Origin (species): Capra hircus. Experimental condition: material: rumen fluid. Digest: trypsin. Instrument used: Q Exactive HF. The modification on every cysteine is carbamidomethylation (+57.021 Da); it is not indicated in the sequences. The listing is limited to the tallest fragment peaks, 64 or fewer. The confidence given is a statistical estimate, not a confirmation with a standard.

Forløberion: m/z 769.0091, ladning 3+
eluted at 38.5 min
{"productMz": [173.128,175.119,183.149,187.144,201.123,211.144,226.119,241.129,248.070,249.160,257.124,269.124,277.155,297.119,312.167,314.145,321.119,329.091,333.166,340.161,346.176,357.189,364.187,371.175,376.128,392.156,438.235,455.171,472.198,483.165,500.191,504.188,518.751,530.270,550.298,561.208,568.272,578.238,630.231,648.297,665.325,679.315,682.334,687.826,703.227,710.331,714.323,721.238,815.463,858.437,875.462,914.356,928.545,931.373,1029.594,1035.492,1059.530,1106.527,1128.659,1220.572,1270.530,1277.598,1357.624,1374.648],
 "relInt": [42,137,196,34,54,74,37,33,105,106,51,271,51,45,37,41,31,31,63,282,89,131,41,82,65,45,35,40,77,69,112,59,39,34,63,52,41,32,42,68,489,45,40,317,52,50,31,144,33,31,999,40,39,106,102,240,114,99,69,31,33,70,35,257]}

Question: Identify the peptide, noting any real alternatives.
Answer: SCQQGCPLPGNACPLPTYER (0.99)

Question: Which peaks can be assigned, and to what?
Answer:
m/z 875.462: y7
m/z 665.325: y5
m/z 687.826: y12^2
m/z 340.161: int PGNA
m/z 269.124: int PGN
m/z 1374.648: y12
m/z 1035.492: y8
m/z 183.149: int PL-CO
m/z 721.238: b6
m/z 175.119: y1
m/z 500.191: int PGNAC
m/z 931.373: b8
m/z 248.070: b2
m/z 1106.527: y9
m/z 371.175: int CPL
m/z 211.144: int PL
m/z 1277.598: y11
m/z 648.297: y5-NH3
m/z 376.128: b3
m/z 550.298: int PLPGNA
m/z 333.166: y5^2
m/z 504.188: b4
m/z 561.208: b5
m/z 703.227: b6-H2O
m/z 257.124: int QQ
m/z 679.315: y12-NH3^2
m/z 314.145: int QQG
m/z 568.272: y4
m/z 914.356: b8-NH3
m/z 1357.624: y12-NH3
m/z 438.235: y7^2
m/z 1270.530: b12
m/z 1220.572: y10
m/z 858.437: y7-NH3

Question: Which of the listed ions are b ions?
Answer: b2, b3, b4, b5, b6, b8 and b12.

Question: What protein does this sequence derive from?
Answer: G protein-coupled receptor class C group 5 member D (GPRC5D, A0A8C2NDM6), residues 318 to 337; number of other genes with the same peptide: 1.